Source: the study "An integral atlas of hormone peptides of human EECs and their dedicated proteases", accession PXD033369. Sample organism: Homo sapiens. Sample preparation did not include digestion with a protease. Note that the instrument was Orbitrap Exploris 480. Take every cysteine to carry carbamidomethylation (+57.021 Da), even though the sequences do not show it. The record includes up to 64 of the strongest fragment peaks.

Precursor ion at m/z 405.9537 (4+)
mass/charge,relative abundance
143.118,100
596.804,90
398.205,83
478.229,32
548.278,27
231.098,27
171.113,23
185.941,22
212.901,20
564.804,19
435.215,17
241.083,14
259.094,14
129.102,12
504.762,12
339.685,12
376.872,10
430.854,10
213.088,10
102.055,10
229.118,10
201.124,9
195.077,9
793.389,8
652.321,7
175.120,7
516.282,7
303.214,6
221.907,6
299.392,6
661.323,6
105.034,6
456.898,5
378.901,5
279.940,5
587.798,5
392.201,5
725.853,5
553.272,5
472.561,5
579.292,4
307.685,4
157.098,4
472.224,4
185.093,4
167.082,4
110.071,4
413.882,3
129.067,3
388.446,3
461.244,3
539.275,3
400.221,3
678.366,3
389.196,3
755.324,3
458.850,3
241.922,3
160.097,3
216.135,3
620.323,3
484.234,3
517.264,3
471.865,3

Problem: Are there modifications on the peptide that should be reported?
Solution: Yes, as follows: oxidation on M11.

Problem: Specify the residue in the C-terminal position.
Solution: Arginine (R)

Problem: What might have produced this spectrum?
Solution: AVEEPSSKDVM(ox)EKR, probability 99%

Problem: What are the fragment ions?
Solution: y1 175.120, y2 303.214, y4 579.292, y5 678.366, y5 2+ 339.685, y6 793.389, y7 2+ 461.244, y8 2+ 504.762, y9 2+ 548.278, y10 2+ 596.804, y10 3+ 398.205, y11 2+ 661.323, y12 2+ 725.853, y12 3+ 484.234, b2 171.113, b9 2+ 472.224, y5-CH4SO 2+ 307.685, y9-CH4SO 2+ 516.282, y9-H2O 2+ 539.275, y10-CH4SO 2+ 564.804, y10-H2O 2+ 587.798, y11-H2O 2+ 652.321, a2 143.118, int. PS-CO 157.098, int. PS-H2O 167.082, int. PS 185.093, int. VE-CO 201.124, int. SK 216.135, int. VE 229.118, int. EE-CO 231.098, int. EE-H2O 241.083, int. EE 259.094, int. PSSK 400.221, immonium E 102.055

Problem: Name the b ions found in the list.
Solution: b2 and b9.

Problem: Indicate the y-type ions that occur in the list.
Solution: y1, y2, y4, y5, y6, y7, y8, y9, y10, y11 and y12.